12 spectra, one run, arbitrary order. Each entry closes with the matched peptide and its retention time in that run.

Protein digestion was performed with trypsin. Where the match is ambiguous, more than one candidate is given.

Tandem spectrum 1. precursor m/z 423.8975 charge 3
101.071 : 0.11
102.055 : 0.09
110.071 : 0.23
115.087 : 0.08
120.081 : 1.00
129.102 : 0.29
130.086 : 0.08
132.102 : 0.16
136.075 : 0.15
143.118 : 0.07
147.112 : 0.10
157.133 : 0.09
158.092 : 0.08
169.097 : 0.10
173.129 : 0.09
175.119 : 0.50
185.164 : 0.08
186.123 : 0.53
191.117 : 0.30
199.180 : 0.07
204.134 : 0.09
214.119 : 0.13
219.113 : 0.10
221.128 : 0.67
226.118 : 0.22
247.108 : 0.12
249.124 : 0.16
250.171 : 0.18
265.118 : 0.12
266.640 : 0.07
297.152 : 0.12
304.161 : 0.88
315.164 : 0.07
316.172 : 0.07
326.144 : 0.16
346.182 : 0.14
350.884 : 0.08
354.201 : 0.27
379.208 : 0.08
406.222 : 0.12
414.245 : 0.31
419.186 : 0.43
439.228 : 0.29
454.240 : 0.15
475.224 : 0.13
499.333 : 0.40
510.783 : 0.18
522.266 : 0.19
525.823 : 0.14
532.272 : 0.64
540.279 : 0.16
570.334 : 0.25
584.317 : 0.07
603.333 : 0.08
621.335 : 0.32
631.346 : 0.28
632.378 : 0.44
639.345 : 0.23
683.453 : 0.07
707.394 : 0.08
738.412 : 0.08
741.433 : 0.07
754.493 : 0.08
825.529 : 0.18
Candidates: {"TSHITVVLDER": "secure, 99%"}
Explained peaks: E immonium = 102.055, H immonium = 110.071, y1-17 = 158.092, y1 = 175.119, y4^2 = 266.640, y2 = 304.161, y5^2 = 316.172, b3 = 326.144, y3 = 419.186, b4 = 439.228, b5-18 = 522.266, y4 = 532.272, b5 = 540.279, b6-18 = 621.335, y5 = 631.346, b6 = 639.345, b7 = 738.412
RT (min): 45.7

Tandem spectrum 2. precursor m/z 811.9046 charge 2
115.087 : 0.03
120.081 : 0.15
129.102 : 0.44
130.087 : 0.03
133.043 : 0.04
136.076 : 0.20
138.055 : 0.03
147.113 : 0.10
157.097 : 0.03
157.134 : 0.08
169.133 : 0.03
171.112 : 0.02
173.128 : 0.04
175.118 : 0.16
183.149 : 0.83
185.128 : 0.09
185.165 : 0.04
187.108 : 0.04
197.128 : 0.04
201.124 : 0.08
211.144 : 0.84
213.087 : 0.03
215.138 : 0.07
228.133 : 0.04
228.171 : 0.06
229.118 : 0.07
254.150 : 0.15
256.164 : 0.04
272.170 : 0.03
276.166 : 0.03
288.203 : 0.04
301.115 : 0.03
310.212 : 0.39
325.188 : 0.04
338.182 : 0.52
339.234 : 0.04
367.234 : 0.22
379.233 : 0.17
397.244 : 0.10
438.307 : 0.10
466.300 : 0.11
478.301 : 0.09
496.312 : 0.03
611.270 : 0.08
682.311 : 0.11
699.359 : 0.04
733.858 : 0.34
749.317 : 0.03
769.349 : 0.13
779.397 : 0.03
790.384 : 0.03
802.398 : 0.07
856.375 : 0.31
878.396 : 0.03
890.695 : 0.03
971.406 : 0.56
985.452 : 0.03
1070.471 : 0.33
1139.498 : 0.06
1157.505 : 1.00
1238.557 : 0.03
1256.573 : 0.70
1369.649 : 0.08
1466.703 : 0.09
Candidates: {"GVPIVSVDSSASADYR": "secure, 99%"}
Explained peaks: a2 = 129.102, Y immonium = 136.076, b2 = 157.097, int(VP-28) = 169.133, y1 = 175.118, int(PI-28) = 183.149, int(VS) = 187.108, int(VP) = 197.128, int(PI) = 211.144, b3 = 254.150, int(VPI) = 310.212, y2 = 338.182, b4 = 367.234, int(PIVS) = 397.244, a5 = 438.307, b5 = 466.300, int(PIVSV) = 496.312, y5 = 611.270, y6 = 682.311, y14^2 = 733.858, y7 = 769.349, y8 = 856.375, y9 = 971.406, y10 = 1070.471, y11-18 = 1139.498, y11 = 1157.505, y12-18 = 1238.557, y12 = 1256.573, y13 = 1369.649, y14 = 1466.703
RT (min): 73.9

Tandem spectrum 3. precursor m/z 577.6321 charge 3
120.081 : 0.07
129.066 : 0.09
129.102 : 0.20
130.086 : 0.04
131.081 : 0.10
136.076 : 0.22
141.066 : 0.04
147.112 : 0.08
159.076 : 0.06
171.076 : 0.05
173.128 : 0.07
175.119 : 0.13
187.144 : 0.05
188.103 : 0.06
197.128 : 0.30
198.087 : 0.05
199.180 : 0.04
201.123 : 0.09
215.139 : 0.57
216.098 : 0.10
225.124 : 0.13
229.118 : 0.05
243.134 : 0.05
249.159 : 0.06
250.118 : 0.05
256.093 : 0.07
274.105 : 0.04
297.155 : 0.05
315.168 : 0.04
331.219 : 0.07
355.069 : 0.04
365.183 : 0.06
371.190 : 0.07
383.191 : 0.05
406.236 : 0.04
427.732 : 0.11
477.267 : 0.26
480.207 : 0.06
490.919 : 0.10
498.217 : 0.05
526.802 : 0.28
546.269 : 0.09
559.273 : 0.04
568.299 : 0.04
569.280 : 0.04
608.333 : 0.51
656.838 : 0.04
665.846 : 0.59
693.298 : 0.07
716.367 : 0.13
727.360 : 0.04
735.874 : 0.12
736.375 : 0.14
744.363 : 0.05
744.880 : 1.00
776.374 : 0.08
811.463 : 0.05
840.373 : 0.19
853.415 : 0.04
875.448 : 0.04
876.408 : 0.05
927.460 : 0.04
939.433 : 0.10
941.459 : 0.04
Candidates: {"EIGTDYVVIGHSERR": "secure, 99%"}
Explained peaks: int(GT-28) = 131.081, Y immonium = 136.076, int(GT-18) = 141.066, int(GT) = 159.076, y1 = 175.119, a2 = 215.139, b2-18 = 225.124, b2 = 243.134, int(GTD-18) = 256.093, int(GTD) = 274.105, y2 = 331.219, y6^2 = 371.190, b4-18 = 383.191, y7^2 = 427.732, y8^2 = 477.267, b5-18 = 498.217, y9^2 = 526.802, y10^2 = 608.333, y11-18^2 = 656.838, y11^2 = 665.846, y12^2 = 716.367, y13-18^2 = 735.874, y13-17^2 = 736.375, y13^2 = 744.880
RT (min): 47.4

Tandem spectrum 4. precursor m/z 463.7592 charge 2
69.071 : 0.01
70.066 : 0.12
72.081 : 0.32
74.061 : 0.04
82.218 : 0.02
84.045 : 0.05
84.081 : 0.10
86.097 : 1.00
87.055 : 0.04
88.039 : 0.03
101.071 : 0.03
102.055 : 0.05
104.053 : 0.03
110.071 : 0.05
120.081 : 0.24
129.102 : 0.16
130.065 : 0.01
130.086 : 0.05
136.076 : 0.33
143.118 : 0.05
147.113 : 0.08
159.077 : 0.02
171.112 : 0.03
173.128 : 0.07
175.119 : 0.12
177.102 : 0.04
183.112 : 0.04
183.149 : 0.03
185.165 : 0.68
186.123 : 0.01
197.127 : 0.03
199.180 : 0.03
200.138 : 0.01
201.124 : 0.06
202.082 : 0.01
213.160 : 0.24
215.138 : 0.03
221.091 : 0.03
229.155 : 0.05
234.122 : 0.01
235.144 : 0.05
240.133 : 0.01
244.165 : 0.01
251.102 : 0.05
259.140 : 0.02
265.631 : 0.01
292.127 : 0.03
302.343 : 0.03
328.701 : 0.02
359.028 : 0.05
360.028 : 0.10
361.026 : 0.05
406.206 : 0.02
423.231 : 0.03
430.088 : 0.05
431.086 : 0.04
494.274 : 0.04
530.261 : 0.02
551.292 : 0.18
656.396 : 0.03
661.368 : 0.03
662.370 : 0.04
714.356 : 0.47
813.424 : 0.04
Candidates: {"IVYGAFTR": "secure, 99%"}
Explained peaks: V immonium = 72.081, T immonium = 74.061, L/I immonium = 86.097, F immonium = 120.081, Y immonium = 136.076, y1 = 175.119, a2 = 185.165, b2 = 213.160, int(YG) = 221.091, y2-17 = 259.140, int(YGA) = 292.127, y3-17 = 406.206, y3 = 423.231, y4 = 494.274, y5 = 551.292, y6 = 714.356, y7 = 813.424
RT (min): 55.7

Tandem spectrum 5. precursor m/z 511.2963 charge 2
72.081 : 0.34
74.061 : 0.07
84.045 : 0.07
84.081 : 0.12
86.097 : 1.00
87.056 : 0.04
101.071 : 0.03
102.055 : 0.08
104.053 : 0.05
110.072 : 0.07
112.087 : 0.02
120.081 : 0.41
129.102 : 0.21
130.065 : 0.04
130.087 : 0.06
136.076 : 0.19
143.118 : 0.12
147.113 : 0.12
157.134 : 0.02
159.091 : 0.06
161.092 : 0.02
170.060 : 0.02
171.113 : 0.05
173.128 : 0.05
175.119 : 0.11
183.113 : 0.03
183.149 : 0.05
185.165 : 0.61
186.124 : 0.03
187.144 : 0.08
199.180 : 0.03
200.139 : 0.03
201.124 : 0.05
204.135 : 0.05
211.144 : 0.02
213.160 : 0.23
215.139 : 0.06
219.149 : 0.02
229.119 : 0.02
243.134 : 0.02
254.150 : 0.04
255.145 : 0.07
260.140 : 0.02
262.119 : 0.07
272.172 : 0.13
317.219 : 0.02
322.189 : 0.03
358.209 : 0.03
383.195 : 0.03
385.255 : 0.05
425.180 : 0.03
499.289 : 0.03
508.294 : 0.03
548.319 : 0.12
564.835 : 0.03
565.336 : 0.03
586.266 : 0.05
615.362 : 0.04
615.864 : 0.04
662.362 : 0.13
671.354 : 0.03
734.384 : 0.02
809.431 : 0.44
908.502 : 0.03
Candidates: {"LVFNYLPR": "secure, 99%"}
Explained peaks: V immonium = 72.081, L/I immonium = 86.097, N immonium = 87.056, R-17 immonium = 112.087, F immonium = 120.081, Y immonium = 136.076, y1 = 175.119, int(LP-28) = 183.149, a2 = 185.165, int(LP) = 211.144, b2 = 213.160, y2-17 = 255.145, int(FN) = 262.119, y2 = 272.172, y3 = 385.255, int(FNY) = 425.180, y4 = 548.319, y5 = 662.362, y6 = 809.431, y7 = 908.502
RT (min): 89.2

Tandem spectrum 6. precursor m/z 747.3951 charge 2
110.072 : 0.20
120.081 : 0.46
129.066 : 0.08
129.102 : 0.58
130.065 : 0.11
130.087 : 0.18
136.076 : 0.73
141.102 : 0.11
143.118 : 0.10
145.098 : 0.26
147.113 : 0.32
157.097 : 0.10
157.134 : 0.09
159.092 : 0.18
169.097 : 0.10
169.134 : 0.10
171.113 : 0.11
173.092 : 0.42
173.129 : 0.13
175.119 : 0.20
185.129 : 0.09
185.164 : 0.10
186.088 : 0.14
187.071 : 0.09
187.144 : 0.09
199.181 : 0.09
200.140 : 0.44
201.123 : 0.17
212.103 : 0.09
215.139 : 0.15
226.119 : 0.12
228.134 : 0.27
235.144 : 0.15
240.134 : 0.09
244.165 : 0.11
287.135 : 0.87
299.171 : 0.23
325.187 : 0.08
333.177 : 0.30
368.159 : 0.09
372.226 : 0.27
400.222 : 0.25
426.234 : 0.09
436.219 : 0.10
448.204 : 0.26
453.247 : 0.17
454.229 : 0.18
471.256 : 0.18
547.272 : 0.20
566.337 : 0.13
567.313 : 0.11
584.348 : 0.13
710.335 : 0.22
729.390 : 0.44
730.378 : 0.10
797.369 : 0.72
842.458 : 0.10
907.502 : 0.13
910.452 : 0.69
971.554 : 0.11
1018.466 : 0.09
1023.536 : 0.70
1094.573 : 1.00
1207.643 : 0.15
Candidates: {"TANIALISYVDGEK": "secure, 99%"}
Explained peaks: y1-18 = 129.102, y1-17 = 130.087, Y immonium = 136.076, a2 = 145.098, y1 = 147.113, int(IA-28) = 157.134, b2 = 173.092, int(IS-28) = 173.129, int(IA) = 185.129, int(AN) = 186.088, int(GE) = 187.071, int(NI-28) = 200.140, int(IS) = 201.123, int(NI) = 228.134, b3 = 287.135, int(ANI) = 299.171, y3 = 333.177, a4 = 372.226, b4 = 400.222, y4 = 448.204, b5-18 = 453.247, b5-17 = 454.229, b5 = 471.256, y5 = 547.272, b6-17 = 567.313, y6 = 710.335, y7 = 797.369, y8 = 910.452, y9 = 1023.536, y10 = 1094.573
RT (min): 96.3

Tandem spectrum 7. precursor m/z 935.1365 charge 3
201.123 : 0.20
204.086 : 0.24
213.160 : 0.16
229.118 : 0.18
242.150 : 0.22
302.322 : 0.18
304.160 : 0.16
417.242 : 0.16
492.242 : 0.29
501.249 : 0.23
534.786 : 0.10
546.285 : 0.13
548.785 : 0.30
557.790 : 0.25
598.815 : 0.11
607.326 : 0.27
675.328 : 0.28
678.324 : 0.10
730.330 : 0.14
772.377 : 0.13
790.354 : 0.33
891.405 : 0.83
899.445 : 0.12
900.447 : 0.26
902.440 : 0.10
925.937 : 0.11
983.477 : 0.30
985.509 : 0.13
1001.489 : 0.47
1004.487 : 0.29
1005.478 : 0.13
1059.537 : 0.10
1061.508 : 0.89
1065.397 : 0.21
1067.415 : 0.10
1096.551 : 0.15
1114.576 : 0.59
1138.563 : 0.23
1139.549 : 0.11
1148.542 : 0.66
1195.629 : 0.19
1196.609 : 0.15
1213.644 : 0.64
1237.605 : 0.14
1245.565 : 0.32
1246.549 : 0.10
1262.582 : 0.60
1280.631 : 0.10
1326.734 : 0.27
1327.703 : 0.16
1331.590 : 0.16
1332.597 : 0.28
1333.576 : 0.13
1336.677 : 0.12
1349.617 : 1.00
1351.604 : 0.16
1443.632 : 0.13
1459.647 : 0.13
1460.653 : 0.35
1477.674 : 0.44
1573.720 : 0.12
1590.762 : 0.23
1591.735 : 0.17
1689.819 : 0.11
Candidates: {"DLGTQKEQTIVIQSNSGLTDEEIER": "secure, 99%"}
Explained peaks: a2 = 201.123, int(IV) = 213.160, b2 = 229.118, int(IQ) = 242.150, y2 = 304.160, y3 = 417.242, b9-18^2 = 492.242, b9^2 = 501.249, y4 = 546.285, b10-18^2 = 548.785, b10^2 = 557.790, b11-17^2 = 598.815, b11^2 = 607.326, y5 = 675.328, y13-18^2 = 730.330, b7 = 772.377, y6 = 790.354, y7 = 891.405, b8 = 900.447, b9-18 = 983.477, b9 = 1001.489, y8 = 1004.487, y9 = 1061.508, b10-18 = 1096.551, b10 = 1114.576, y10 = 1148.542, b11-18 = 1195.629, b11-17 = 1196.609, b11 = 1213.644, y11-17 = 1245.565, y11 = 1262.582, b12 = 1326.734, y12-18 = 1331.590, y12-17 = 1332.597, y12 = 1349.617, y13-18 = 1459.647, y13-17 = 1460.653, y13 = 1477.674, y14-17 = 1573.720, y14 = 1590.762, y15 = 1689.819
RT (min): 81.3

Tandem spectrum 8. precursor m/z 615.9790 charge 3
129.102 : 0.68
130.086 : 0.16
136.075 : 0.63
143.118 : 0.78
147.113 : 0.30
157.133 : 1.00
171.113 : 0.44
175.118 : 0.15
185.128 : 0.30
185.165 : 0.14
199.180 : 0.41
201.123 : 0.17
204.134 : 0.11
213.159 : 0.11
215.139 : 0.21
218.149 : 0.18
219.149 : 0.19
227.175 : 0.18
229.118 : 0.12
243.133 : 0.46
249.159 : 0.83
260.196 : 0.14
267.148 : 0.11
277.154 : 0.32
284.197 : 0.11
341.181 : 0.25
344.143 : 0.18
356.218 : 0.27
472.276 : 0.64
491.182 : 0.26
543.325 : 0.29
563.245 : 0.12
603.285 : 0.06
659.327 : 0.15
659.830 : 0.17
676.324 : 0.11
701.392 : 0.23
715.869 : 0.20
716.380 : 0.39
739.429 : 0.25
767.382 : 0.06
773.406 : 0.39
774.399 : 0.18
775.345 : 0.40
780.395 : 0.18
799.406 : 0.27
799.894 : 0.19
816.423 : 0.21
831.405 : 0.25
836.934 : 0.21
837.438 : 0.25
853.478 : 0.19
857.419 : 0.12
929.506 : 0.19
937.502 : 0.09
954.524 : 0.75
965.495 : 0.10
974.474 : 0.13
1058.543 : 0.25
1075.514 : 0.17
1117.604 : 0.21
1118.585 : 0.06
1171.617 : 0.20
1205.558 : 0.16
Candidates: {"ALDDLM[Oxidation]IELDGTPNKGK": "secure, 99%"}
Explained peaks: y1-18 = 129.102, y1-17 = 130.086, y1 = 147.113, a2 = 157.133, b2 = 185.128, y2 = 204.134, int(LDD) = 344.143, int(IEL) = 356.218, int(DDLM[Oxidation]) = 491.182, y5 = 543.325, y12^2 = 659.830, y7 = 701.392, y13^2 = 716.380, y15-64^2 = 799.406, y8 = 816.423, y15^2 = 831.405, y9 = 929.506, y10 = 1058.543, y11 = 1171.617
RT (min): 79.2

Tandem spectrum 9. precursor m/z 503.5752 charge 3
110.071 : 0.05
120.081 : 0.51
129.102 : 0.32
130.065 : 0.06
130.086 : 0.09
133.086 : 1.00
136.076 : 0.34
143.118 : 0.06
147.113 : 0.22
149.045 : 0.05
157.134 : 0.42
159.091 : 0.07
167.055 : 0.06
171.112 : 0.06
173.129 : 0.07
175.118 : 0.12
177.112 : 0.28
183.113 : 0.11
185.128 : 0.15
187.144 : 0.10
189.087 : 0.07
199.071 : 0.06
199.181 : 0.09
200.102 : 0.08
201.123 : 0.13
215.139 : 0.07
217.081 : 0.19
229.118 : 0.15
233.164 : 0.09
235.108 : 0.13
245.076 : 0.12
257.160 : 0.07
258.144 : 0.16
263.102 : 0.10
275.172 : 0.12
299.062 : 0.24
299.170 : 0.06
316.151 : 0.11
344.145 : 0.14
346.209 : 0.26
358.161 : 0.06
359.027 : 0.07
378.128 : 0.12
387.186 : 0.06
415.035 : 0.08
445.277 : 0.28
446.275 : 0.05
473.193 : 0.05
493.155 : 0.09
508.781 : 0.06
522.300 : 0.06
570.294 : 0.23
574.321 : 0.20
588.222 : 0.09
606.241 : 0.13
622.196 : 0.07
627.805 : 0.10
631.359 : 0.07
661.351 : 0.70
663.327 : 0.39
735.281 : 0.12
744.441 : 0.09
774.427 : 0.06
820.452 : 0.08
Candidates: {"LDDFDELSEVAQK": "secure, 99%"}
Explained peaks: F immonium = 120.081, y1-18 = 129.102, y1-17 = 130.086, y1 = 147.113, a2 = 201.123, b2 = 229.118, y2-18 = 257.160, y2-17 = 258.144, y2 = 275.172, int(VAQ) = 299.170, a3 = 316.151, b3 = 344.145, y3 = 346.209, int(DEL) = 358.161, int(DDF) = 378.128, int(SEVA) = 387.186, y4 = 445.277, int(DDFD) = 493.155, y5 = 574.321, b5 = 606.241, y6 = 661.351, b6 = 735.281
RT (min): 91.5

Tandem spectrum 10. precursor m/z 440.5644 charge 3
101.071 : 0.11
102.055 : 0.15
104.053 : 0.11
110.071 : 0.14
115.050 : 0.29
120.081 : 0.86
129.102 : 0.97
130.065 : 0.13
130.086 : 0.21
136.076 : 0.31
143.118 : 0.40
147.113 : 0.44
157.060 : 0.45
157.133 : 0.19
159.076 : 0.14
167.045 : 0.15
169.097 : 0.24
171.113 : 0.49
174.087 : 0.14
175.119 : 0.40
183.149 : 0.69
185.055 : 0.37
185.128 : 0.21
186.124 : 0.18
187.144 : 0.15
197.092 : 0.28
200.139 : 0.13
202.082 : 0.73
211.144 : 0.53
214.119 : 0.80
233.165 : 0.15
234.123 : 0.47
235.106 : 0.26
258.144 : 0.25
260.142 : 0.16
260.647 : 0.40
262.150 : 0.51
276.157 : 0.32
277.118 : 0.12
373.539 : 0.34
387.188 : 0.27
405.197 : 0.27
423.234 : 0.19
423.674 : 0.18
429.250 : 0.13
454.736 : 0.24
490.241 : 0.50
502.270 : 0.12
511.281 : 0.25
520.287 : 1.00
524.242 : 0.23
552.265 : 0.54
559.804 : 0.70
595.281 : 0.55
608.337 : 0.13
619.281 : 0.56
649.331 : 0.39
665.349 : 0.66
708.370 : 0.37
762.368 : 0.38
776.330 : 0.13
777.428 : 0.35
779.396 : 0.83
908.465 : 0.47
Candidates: {"SNPLMKEPFTR": "secure, 99%"}
Explained peaks: E immonium = 102.055, M immonium = 104.053, F immonium = 120.081, a2 = 174.087, y1 = 175.119, b2-17 = 185.055, b2 = 202.082, y4^2 = 260.647, y9^3 = 373.539, y3 = 423.234, y7^2 = 454.736, int(LMKE) = 502.270, y8^2 = 511.281, y4 = 520.287, y9^2 = 559.804, y5 = 649.331, y6 = 777.428, y7 = 908.465
RT (min): 54.1

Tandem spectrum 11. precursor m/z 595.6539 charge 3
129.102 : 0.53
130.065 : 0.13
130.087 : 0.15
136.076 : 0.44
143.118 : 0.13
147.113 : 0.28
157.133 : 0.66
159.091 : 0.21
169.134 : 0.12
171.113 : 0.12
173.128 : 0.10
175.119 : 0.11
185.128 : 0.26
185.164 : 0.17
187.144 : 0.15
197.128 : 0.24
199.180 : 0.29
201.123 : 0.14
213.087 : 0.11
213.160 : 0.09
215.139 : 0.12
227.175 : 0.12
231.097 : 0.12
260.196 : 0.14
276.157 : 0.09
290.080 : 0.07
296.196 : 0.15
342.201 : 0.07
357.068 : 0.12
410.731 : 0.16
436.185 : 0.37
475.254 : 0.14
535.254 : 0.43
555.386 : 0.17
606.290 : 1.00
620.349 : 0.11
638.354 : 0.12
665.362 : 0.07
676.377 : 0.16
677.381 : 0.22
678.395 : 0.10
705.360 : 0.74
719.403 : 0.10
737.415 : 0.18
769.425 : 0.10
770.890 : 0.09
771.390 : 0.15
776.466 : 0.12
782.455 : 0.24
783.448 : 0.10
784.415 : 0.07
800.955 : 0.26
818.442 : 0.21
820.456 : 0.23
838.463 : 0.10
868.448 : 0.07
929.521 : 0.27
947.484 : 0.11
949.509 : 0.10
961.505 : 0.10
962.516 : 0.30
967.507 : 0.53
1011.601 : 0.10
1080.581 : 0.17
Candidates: {"VPVPTGSVTELVAVC[Carbamidomethyl]EK": "secure, 98%"}
Explained peaks: y1-18 = 129.102, y1-17 = 130.087, int(VA-28) = 143.118, y1 = 147.113, a2 = 169.134, int(VA) = 171.113, int(VT-28) = 173.128, int(LV-28) = 185.164, b2 = 197.128, int(VT) = 201.123, int(TE-18) = 213.087, int(LV) = 213.160, int(TE) = 231.097, y2 = 276.157, int(C[Carbamidomethyl]E) = 290.080, b3 = 296.196, int(ELV) = 342.201, y3 = 436.185, y4 = 535.254, y5 = 606.290, b7 = 638.354, y6 = 705.360, b8-18 = 719.403, b8 = 737.415, y7 = 818.442, b9-18 = 820.456, b9 = 838.463, y8 = 947.484, b10 = 967.507, b11 = 1080.581
RT (min): 96.0

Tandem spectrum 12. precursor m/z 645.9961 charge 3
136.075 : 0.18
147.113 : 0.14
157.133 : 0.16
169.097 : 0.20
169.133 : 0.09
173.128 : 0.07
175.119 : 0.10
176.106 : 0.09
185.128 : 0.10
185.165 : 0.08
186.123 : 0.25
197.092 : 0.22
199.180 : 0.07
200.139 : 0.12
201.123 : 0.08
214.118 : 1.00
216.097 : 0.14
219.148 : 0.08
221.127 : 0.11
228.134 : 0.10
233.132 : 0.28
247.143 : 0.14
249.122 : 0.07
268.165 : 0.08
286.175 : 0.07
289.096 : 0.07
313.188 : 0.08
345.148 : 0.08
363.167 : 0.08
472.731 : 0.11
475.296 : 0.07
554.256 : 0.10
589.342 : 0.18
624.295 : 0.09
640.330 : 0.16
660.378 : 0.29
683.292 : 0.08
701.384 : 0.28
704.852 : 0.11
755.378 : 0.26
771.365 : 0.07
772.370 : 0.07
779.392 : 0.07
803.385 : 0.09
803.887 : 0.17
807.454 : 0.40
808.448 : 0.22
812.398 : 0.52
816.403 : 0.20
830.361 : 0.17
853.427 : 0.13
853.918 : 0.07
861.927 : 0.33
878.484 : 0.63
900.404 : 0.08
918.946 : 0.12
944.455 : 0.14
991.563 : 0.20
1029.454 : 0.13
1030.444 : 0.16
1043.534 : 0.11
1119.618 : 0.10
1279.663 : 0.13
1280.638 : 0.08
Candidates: {"VNVNTEC[Carbamidomethyl]QIAFANATRK": "secure, 99%"}
Explained peaks: y1 = 147.113, int(IA-28) = 157.133, int(IA) = 185.128, a2 = 186.123, b2-17 = 197.092, b2 = 214.118, int(NT) = 216.097, int(C[Carbamidomethyl]Q) = 289.096, b3 = 313.188, y4 = 475.296, y5 = 589.342, y11^2 = 640.330, y6 = 660.378, y12^2 = 704.852, y13^2 = 755.378, y14-18^2 = 803.385, y14-17^2 = 803.887, y7 = 807.454, y14^2 = 812.398, y15-17^2 = 853.427, y15^2 = 861.927, y8 = 878.484, y16^2 = 918.946, y9 = 991.563, y10 = 1119.618, y11 = 1279.663
RT (min): 58.9